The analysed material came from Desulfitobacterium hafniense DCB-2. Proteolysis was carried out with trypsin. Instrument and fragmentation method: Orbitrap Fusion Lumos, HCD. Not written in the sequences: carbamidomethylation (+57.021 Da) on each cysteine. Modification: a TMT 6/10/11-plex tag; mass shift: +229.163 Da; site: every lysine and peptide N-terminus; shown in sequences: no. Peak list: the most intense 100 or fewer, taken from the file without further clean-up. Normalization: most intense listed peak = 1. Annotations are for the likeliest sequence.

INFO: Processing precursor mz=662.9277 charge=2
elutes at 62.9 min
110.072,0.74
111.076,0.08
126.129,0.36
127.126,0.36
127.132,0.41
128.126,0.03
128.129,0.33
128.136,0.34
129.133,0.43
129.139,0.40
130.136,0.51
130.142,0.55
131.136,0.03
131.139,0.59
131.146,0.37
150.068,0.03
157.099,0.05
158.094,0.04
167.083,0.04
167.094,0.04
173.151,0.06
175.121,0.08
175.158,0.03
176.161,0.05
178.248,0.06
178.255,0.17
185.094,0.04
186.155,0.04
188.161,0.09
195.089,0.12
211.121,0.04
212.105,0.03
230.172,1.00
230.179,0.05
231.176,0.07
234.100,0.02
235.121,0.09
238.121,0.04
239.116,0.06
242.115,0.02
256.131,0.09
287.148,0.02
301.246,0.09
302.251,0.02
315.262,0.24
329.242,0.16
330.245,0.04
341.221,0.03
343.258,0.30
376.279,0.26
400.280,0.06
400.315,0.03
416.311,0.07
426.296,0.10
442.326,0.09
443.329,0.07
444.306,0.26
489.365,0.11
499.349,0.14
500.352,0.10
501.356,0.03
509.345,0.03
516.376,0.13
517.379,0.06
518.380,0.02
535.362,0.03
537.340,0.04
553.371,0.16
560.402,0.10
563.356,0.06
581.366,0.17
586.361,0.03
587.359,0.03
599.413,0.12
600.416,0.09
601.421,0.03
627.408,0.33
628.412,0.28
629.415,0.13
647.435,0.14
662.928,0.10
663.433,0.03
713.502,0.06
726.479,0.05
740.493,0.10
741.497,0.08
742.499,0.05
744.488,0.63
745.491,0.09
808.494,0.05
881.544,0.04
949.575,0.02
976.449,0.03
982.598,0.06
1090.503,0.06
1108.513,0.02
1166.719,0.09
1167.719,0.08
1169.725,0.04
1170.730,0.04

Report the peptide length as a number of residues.
8 residues long.

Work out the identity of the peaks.
230.17 intact tag, 110.07 Imm-H, 744.49 y5, 131.14 tag reporter, 130.14 tag reporter, 130.14 tag reporter, 129.13 tag reporter, 127.13 tag reporter, 129.14 tag reporter, 131.15 tag reporter, 127.13 tag reporter, 126.13 tag reporter, 128.14 tag reporter, 128.13 tag reporter, 343.26 b1, 376.28 y1, 444.31 b2, 315.26 a1, 581.37 b3, 553.37 a3, 647.44 y4, 489.37 y2, 662.93 parent++, 426.30 b2-H2O, 560.40 y3, 235.12 internal-HP, 256.13 internal-PSA, 745.49 y5 isotope, 111.08 Imm-H isotope, 231.18 intact tag isotope, 416.31 a2, 239.12 internal-TH, 563.36 b3-H2O, 982.60 y7, 157.10 internal-PS-CO, 726.48 y5-H2O, 167.08 internal-PS-H2O, 238.12 internal-PSA-H2O, 185.09 internal-PS, 211.12 internal-TH-CO, 881.54 y6, 663.43 parent++ isotope, 131.14 tag reporter, 128.13 tag reporter, 949.58 b7

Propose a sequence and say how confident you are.
LTHPSALK (prob. 99%)

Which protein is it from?
Ferredoxin (Dhaf_3879, B8FSA7), residues 459 to 466.

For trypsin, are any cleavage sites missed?
No missed cleavages.

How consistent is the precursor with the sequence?
That is an error of +9.7 ppm, since the calculated m/z is 662.9213.